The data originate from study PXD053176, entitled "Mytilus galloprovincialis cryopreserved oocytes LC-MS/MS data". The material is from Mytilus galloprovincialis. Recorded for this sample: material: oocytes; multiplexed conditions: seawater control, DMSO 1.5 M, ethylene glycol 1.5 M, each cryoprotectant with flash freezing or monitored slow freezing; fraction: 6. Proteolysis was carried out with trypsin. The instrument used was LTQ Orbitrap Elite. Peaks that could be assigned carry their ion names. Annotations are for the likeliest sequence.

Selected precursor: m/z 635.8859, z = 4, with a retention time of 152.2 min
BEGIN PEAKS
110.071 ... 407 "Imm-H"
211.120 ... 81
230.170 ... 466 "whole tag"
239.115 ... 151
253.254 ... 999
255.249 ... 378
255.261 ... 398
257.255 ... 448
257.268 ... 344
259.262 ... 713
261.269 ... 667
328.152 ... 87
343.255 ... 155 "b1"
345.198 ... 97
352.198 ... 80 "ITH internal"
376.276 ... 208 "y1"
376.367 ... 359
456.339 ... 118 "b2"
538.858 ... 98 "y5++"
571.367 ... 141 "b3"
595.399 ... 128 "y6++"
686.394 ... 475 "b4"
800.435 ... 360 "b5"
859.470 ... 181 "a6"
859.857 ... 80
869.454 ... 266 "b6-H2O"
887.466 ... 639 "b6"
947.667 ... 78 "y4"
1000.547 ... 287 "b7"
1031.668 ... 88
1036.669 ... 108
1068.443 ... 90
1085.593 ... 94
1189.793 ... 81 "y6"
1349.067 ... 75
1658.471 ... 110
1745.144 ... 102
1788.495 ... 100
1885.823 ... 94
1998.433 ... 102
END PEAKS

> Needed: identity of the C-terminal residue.
K = lysine.

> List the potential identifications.
1) (+229.16)-ILDDNSIITHLETLK(+229.16)K(+229.16) 0.99

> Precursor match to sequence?
The m/z calculates to 635.8871, so the error is -1.9 ppm.

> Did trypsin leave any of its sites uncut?
No cut occurred after K15, so the count is 1.

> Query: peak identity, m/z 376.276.
mz=376.276; ion=y1; description=the last residue (K), charge 1+